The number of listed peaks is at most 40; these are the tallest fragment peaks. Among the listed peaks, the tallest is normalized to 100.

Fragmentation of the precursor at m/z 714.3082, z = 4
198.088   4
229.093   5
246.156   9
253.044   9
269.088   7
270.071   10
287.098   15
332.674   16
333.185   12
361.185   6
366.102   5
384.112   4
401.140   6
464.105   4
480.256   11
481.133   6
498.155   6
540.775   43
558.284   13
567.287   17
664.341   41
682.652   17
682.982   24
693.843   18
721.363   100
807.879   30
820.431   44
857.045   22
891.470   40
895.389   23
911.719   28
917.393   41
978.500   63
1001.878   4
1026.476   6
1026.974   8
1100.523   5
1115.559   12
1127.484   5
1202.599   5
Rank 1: NGDNNSSNHNGEGNGPSSHSAVGPSFTGR, high
PTMs: none
Formula: C112H168N42O47
Mass error: -0.4 ppm
Intensity explained: 67%
Cleavages seen: 15 of 28
Protein's organism: Mus musculus
Residues the ladder does not order: N1-D3, N5-N8, H9-E12, G13-G15, P16-S17, T27-R29
Peak identities:
198.088   4 ?
229.093   5 internal-NN
246.156   9 ?
253.044   9 ?
269.088   7 b3-H2O
270.071   10 b3-NH3
287.098   15 b3
332.674   16 y6²⁺
333.185   12 y3
361.185   6 y7²⁺
366.102   5 ?
384.112   4 b4-NH3
401.140   6 b4
464.105   4 ?
480.256   11 y4
481.133   6 ?
498.155   6 b5-NH3
540.775   43 ?
558.284   13 y11²⁺
567.287   17 y5
664.341   41 y6
682.652   17 ?
682.982   24 ?
693.843   18 y14²⁺
721.363   100 y7
807.879   30 y17²⁺
820.431   44 y8
857.045   22 ?
891.470   40 y9
895.389   23 ?
911.719   28 ?
917.393   41 ?
978.500   63 y10
1001.878   4 ?
1026.476   6 y21²⁺
1026.974   8 y21²⁺ 13C
1100.523   5 ?
1115.559   12 y11
1127.484   5 ?
1202.599   5 y12

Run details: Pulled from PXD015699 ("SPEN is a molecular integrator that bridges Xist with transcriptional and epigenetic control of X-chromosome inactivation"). The analysed material came from Mus musculus. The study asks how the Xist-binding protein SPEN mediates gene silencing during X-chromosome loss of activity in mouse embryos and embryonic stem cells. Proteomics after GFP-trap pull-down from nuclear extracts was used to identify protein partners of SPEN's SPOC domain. Digestion of the proteins employed trypsin. Instrument: Q Exactive HF-X (fragmentation by HCD).